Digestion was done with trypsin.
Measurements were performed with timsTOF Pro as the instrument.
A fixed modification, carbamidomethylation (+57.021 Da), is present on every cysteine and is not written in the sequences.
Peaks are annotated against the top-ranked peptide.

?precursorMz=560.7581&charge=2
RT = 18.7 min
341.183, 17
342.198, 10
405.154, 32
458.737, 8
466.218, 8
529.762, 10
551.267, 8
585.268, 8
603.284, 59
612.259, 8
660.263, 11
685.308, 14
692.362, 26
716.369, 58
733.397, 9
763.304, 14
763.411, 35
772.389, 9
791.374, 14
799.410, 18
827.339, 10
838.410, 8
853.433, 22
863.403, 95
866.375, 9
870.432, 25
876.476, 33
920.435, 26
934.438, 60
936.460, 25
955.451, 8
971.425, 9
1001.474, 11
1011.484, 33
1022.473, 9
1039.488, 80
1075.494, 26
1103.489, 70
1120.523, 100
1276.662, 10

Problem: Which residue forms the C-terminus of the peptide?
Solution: It is lysine (K).

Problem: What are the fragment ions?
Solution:
y5	603.284
y6 +I	716.369
y7 +M[Oxidation]	863.403
y8 +A	934.438
b3 +WAM[Oxidation]	405.154
y5-H2O	585.268
precursor	1120.523

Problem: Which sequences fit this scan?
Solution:
1) WAM[Oxidation]IFDHGK	98%

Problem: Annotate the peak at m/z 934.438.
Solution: m/z 934.438 is labelled y8, which refers to the last 8 residues (AMIFDHGK), charge 1+.